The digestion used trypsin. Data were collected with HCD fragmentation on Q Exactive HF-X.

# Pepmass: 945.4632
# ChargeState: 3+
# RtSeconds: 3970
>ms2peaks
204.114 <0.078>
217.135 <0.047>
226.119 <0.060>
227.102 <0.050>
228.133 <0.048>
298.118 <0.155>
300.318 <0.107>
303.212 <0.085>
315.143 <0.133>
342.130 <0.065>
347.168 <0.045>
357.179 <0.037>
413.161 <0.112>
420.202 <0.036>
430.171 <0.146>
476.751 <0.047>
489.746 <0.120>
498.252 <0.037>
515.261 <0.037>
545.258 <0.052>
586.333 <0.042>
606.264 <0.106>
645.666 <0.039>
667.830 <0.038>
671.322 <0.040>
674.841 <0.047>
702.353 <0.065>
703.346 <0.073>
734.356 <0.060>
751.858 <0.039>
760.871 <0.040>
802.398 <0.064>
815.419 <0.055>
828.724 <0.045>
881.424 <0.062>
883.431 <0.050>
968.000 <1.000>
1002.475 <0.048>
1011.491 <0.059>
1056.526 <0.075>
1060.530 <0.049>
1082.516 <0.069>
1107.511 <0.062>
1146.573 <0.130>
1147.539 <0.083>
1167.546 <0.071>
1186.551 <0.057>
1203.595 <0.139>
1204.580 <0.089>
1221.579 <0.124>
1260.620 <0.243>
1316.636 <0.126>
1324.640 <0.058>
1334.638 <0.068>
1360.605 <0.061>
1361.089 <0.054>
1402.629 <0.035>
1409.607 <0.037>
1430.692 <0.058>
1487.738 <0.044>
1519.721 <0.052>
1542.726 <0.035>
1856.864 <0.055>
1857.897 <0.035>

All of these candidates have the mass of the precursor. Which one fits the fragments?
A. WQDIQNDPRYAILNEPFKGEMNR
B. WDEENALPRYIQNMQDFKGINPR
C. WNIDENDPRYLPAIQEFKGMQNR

Chosen: A (WQDIQNDPRYAILNEPFKGEMNR).

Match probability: 0.99
Labelled peaks:
internal-EP: 227.102
internal-LN: 228.133
b2-NH3+: 298.118
b2+: 315.143
y3+: 420.202
b3+: 430.171
y8++: 489.746
y9-H2O++: 545.258
y5+: 606.264
y11++: 667.830
b5+: 671.322
y6+: 734.356
y20+++: 802.398
y7+: 881.424
y22+++: 883.431
y16++: 968.000
y18++: 1082.516
y9+: 1107.511
y19++: 1146.573
y10+: 1221.579
y21++: 1260.620
y11-H2O+: 1316.636
y22++: 1324.640
y11+: 1334.638
y12-NH3+: 1430.692
b15+: 1856.864